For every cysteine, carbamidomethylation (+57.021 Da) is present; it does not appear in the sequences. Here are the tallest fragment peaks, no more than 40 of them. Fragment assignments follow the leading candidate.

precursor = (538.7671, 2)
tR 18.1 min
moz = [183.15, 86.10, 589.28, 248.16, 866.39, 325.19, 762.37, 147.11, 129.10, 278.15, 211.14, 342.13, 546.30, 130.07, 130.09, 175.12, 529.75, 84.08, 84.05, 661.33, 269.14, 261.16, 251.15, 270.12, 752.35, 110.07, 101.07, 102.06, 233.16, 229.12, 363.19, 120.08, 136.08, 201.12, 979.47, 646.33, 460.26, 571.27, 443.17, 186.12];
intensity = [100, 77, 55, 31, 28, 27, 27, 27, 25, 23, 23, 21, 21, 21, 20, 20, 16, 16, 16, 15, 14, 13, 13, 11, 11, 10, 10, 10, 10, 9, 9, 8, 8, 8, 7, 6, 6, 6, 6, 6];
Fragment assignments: Imm-E-H2O = 84.05 | Imm-K-NH3 = 84.08 | Imm-L/I = 86.10 | Imm-E = 102.06 | y1-H2O = 129.10 | y1-NH3 = 130.09 | Imm-Y = 136.08 | y1 = 147.11 | a2 = 183.15 | b2 = 211.14 | y2 = 248.16 | b3 = 325.19 | int(PED) = 342.13 | y3 = 363.19 | int(PEDT) = 443.17 | y5-H2O = 571.27 | y5 = 589.28 | y6 = 752.35 | y7 = 866.39 | y8 = 979.47
Best candidate: PINYPEDTK
Reliability: near certain
PTMs: none
Error: +1.0 ppm
Explained intensity: 66%
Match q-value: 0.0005

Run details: The enzyme used for digestion was trypsin. Peptide fragmentation: HCD.